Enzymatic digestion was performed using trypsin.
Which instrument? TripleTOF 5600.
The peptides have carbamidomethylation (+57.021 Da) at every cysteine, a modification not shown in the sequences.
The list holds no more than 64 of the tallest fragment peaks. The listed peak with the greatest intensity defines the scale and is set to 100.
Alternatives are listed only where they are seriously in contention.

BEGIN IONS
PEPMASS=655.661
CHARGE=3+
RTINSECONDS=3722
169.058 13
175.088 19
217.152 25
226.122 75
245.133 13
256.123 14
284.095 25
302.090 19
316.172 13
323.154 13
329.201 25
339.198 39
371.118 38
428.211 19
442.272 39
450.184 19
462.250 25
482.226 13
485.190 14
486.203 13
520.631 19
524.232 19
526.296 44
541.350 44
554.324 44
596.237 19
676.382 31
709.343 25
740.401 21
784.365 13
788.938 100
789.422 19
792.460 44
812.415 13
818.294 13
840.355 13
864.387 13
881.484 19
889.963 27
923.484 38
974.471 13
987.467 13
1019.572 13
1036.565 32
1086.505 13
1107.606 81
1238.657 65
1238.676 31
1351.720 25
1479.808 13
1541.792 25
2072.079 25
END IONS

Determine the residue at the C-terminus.
The residue is arginine (R).

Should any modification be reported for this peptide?
No, none.

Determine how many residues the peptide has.
A total of 18 residues.

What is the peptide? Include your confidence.
EGDSPQLMAIMNHVLGPR (confidence 0.99)

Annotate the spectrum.
- y3+, 329.201
- y4+, 442.272
- y5+, 541.350
- y7+, 792.460
- y8+, 923.484
- y8++, 462.250
- y9+, 1036.565
- y10+, 1107.606
- y11+, 1238.657
- y12+, 1351.720
- y12++, 676.382
- y13+, 1479.808
- y13++, 740.401
- y14++, 788.938
- y16++, 889.963
- y9-NH3+, 1019.572
- b2-H2O+, 169.058
- b3-H2O+, 284.095
- b4-H2O+, 371.118
- b6-H2O+, 596.237
- b8-H2O+, 840.355
- int. PQ, 226.122
- int. LM, 245.133
- int. LMA, 316.172

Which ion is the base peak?
Ion y14++ is the peak at m/z 788.938: the last 14 residues (PQLMAIMNHVLGPR), charge 2+.

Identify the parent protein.
Villin-1 (Vil1, Q62468), residues 216 to 233.

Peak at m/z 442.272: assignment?
Ion y4+ is the peak at m/z 442.272: the last 4 residues (LGPR), charge 1+.